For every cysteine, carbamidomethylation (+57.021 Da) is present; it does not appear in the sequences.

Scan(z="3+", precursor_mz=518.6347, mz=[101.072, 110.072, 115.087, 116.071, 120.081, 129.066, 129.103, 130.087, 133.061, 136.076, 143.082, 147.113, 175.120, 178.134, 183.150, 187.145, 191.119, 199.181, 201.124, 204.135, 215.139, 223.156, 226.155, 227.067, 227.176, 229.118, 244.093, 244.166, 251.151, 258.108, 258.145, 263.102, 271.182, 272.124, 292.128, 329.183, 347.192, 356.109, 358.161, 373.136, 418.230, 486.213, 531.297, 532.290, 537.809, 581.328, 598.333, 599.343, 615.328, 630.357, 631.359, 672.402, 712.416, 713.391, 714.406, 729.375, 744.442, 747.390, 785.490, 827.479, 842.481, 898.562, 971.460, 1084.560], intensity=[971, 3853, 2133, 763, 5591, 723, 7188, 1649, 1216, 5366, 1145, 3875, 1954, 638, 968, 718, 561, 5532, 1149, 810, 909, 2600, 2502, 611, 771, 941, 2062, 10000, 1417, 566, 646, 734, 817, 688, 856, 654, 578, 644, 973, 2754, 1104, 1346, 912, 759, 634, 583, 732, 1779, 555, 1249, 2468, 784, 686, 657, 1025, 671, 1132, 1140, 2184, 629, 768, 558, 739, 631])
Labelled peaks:
147.11,y1 +K
244.17,y2 +P
714.41,y6
227.18,b2 +II
129.10,y1-H2O
130.09,y1-NH3
226.16,y2-H2O
598.33,y10-NH3++
199.18,a2
358.16,internal-VEE
373.14,internal-DQE
101.07,immonium Q
Possible peptides:
1) IIDQEIKVEEIPK, 90%
Mods: none; Formula: C70H120N16O23; Monoisotopic mass: 1552.8712 Da; Backbone bonds with an ion: 4 of 12; Source protein: Glycerol-3-phosphate dehydrogenase [NAD(+)] (NCU00742, Q7SED6); Residues whose order the peaks leave open: D3-K7, V8-I11

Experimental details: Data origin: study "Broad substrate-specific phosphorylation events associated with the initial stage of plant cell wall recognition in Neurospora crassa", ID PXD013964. Taxon: Neurospora crassa. Experimental condition: strain: FGSC 2489; genotype: wild type; medium: Vogel's salts, pre-grown on 2% sucrose; treatment: D-galacturonic acid + L-rhamnose; dose: 1 mM each; time: 2 minute. The peptides result from digestion with trypsin. Spectra were acquired on Q Exactive.